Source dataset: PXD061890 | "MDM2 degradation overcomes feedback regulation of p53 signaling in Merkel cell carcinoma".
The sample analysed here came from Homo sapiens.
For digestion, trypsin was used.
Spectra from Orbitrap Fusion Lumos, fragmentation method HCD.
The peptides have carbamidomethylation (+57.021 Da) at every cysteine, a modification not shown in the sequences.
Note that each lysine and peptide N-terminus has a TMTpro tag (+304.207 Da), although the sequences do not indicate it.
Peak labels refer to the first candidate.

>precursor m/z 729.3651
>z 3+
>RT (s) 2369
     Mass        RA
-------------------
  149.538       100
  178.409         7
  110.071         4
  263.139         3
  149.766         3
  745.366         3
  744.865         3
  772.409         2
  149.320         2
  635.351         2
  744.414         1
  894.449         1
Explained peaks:
* 110.071 = imm H
* 263.139 = y(2)
* 745.366 = b(11)++ iso1
* 744.865 = b(11)++
* 772.409 = b(4)
* 635.351 = b(3)
* 744.414 = a(4)
Hits: {"LGCHPQTGFADIQGHPF": "90%"}
Modified residues: only the fixed ones
Monoisotopic mass: 2185.0699 Da
Error: +1.6 ppm
Cleavages seen: 4 of 16
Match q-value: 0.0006
Source protein: Protein kinase C iota type (PRKCI, P41743)